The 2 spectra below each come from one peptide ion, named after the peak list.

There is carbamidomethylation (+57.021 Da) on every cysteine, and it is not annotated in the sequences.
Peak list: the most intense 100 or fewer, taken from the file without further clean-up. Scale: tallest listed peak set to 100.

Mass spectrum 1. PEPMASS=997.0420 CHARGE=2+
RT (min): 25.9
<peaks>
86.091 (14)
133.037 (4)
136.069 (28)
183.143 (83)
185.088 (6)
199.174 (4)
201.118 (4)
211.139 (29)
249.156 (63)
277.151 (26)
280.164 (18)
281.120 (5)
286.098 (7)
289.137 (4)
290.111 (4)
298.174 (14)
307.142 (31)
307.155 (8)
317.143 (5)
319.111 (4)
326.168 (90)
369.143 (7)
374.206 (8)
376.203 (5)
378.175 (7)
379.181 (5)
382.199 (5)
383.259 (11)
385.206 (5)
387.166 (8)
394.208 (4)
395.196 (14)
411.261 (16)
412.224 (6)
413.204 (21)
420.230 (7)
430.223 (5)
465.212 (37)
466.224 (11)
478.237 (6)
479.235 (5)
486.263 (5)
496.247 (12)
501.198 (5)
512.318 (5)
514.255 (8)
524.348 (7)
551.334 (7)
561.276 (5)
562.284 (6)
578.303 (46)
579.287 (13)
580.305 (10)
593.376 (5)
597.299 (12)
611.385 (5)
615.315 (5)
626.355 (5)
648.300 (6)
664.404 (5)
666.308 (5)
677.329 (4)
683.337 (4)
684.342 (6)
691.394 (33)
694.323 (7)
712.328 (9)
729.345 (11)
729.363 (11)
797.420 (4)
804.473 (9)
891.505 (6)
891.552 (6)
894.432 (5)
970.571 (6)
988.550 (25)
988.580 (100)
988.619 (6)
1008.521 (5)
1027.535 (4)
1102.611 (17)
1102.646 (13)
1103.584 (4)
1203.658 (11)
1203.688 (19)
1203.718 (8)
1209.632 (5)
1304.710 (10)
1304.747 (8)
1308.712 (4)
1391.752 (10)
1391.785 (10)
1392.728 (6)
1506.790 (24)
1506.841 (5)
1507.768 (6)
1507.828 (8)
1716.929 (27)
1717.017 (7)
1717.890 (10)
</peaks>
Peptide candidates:
  YLPIDSTTNPSLILSACK (confidence 0.99)
Explained peaks: 249.156 a2, 277.151 b2, 289.137 y2-18, 307.142 y2, 319.111 internal-SAC, 374.206 b3, 378.175 y3, 411.261 internal-PSLI, 412.224 internal-NPSL, 413.204 internal-PIDS, 465.212 y4, 486.263 y9-17^2+, 514.255 internal-PIDST, 524.348 internal-PSLIL, 561.276 y5-17, 578.303 y5, 611.385 internal-PSLILS, 691.394 y6, 804.473 y7, 891.505 y8, 988.550 y9, 1102.611 y10, 1203.658 y11, 1304.710 y12, 1391.752 y13, 1506.790 y14, 1716.929 y16

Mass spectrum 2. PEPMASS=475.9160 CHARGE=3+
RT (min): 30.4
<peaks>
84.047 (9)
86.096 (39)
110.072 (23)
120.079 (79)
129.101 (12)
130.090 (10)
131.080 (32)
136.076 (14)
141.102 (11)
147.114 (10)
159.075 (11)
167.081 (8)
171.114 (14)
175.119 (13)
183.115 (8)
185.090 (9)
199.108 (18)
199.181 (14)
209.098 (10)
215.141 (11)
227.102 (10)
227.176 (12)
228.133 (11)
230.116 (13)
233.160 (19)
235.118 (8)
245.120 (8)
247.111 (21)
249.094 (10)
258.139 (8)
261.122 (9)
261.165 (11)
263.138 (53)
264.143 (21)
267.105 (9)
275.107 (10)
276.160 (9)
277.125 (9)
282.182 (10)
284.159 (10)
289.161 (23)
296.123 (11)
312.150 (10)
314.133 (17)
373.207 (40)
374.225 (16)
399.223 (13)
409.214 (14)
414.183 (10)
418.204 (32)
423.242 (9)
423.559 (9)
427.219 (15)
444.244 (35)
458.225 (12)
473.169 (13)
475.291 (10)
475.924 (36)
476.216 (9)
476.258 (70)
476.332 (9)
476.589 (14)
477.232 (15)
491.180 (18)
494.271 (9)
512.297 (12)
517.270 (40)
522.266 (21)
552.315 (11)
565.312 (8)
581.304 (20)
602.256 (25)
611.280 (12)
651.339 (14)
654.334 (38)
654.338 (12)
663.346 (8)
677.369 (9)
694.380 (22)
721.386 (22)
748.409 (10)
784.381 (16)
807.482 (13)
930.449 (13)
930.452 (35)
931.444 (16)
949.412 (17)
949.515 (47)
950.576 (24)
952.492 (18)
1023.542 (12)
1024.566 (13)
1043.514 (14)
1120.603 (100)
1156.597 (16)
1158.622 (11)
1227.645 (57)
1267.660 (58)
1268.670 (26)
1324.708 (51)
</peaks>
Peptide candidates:
  TPALIFEHVENR (confidence 0.99)
Explained peaks: 86.096 immonium L/I, 110.072 immonium H, 120.079 immonium F, 171.114 a2, 175.119 y1, 199.108 b2, 282.182 internal-PAL, 289.161 y2, 418.204 y3, 475.924 precursor^3+, 517.270 y4, 522.266 y8^2+, 654.334 y5, 654.338 y11-17^2+, 930.449 y7, 1043.514 y8, 1156.597 y9, 1227.645 y10, 1324.708 y11

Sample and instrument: The biological source of the sample is Schistosoma haematobium. Protease for the digest: trypsin. The mass spectrometer was TripleTOF 5600.